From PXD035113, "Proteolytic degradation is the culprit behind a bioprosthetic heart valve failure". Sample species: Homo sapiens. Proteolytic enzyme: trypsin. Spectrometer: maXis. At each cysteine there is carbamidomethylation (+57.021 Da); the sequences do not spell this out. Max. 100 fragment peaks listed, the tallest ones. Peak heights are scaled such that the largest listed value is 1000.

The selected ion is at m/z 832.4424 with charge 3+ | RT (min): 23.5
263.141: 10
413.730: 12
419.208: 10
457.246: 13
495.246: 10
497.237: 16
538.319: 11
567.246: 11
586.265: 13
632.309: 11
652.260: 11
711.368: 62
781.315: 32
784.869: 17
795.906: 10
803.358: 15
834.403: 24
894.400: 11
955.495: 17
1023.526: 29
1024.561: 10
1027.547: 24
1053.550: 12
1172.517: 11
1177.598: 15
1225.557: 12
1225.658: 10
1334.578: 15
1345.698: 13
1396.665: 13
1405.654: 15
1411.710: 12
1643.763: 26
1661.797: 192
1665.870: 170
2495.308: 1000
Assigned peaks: 413.73 (y7++), 955.50 (y8+), 1225.66 (b12+), 1024.56 (y19-NH3++), 2495.31 (parent+)
Suggested sequence: DTLTSRPAQGVVTTLEN(deam)VSPPRR, 55%; anything else, 45%
Precursor neutral mass: 2494.305 Da